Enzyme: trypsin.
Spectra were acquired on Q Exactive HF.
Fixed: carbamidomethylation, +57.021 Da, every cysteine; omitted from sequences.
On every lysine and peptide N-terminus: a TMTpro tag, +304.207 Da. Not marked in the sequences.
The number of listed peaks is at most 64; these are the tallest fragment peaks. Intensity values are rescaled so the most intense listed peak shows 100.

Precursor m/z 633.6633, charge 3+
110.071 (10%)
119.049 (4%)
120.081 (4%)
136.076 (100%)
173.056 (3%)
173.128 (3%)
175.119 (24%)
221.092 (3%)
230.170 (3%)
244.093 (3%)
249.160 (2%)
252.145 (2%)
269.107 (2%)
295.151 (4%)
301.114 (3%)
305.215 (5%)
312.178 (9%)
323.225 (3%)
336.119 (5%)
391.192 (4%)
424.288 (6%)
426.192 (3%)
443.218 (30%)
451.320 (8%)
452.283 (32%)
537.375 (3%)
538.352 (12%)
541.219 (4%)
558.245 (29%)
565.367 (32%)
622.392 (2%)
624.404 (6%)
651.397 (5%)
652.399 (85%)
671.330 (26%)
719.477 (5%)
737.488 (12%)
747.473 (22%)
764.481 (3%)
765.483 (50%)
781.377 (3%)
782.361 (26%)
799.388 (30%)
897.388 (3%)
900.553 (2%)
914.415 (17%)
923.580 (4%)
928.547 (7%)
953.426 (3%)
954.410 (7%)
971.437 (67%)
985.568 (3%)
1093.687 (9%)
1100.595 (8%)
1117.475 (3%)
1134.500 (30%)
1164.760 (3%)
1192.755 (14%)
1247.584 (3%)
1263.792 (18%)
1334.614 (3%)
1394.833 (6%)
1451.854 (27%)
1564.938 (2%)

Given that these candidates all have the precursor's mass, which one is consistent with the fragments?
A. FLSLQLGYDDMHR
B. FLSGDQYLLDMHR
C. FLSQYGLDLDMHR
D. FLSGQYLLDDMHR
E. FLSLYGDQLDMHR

FLSLYGDQLDMHR, option E. Matched fragment ions of the b and y series: 11 for A, 10 for B, 10 for C, 9 for D and 18 for E.

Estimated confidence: 99%
Peaks accounted for: 136.076 -> imm(Y); 652.399 -> b3; 971.437 -> y8; 765.483 -> b4; 565.367 -> b2; 452.283 -> b1; 1134.500 -> y9; 443.218 -> y3; 799.388 -> y6; 558.245 -> y4; 782.361 -> y6-NH3; 671.330 -> y5; 175.119 -> y1; 747.473 -> b4-H2O; 914.415 -> y7; 737.488 -> a4; 110.071 -> imm(H); 312.178 -> y2; 1100.595 -> b7; 954.410 -> y8-NH3; 928.547 -> b5; 624.404 -> a3; 424.288 -> a1; 305.215 -> cleaved tag; 336.119 -> internal YGD; 295.151 -> y2-NH3; 120.081 -> imm(F); 391.192 -> y6-H2O 2+; 541.219 -> y4-NH3; 1117.475 -> y9-NH3; 221.092 -> internal YG; 244.093 -> internal DQ; 953.426 -> y8-H2O; 426.192 -> y3-NH3; 781.377 -> y6-H2O; 1247.584 -> y10; 173.056 -> internal GD; 985.568 -> b6; 301.114 -> internal GDQ; 537.375 -> a2; 1334.614 -> y11; 897.388 -> y7-NH3; 900.553 -> a5; 269.107 -> internal MH